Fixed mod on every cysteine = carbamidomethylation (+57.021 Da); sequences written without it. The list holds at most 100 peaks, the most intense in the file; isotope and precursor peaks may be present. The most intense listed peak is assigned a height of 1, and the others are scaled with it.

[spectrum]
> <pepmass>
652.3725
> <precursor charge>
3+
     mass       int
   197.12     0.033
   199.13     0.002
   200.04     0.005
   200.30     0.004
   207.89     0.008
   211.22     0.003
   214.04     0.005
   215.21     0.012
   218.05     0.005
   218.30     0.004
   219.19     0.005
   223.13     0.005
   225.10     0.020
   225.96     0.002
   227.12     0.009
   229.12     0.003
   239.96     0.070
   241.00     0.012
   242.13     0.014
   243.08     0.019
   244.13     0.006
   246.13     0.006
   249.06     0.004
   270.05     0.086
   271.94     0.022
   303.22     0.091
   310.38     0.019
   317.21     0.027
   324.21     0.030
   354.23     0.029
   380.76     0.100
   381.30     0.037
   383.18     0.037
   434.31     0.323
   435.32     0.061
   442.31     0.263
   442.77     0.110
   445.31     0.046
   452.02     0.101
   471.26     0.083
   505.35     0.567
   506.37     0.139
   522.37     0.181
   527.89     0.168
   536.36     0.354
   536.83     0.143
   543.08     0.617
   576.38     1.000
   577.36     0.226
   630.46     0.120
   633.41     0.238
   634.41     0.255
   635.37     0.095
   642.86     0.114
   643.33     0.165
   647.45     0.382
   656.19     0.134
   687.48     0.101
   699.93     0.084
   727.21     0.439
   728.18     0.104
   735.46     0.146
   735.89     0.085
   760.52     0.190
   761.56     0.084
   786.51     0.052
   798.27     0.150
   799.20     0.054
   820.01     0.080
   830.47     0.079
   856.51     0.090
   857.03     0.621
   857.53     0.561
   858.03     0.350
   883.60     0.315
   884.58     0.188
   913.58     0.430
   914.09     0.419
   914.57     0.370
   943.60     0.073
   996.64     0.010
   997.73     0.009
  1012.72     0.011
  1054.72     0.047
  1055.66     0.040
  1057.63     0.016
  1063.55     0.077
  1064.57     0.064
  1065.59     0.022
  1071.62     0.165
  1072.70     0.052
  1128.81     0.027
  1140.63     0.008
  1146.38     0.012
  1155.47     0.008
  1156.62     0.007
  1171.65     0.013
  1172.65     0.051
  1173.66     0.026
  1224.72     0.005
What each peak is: 317.21 = y3, 442.31 = y8^2+, 445.31 = y4, 471.26 = b8-H2O^2+, 527.89 = b9-H2O^2+, 536.83 = b9^2+, 543.08 = y14^3+, 576.38 = b10-H2O^2+, 687.48 = y6, 699.93 = y12^2+, 786.51 = y7, 820.01 = b14^2+, 857.53 = y15^2+, 883.60 = y8, 884.58 = y8 13C, 914.09 = y16^2+
Best hit: KISN[+0.9840]IRDMLPVLEQVAK (0.80)
Neutral mass: 1954.096 Da

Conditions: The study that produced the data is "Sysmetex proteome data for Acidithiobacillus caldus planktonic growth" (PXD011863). Sample species: Acidithiobacillus caldus. The sample: material: planktonic cells. Peptides were produced with trypsin as the protease. The measurements were made on LTQ Orbitrap Elite. Expect fragment mass errors of up to 0.5 m/z.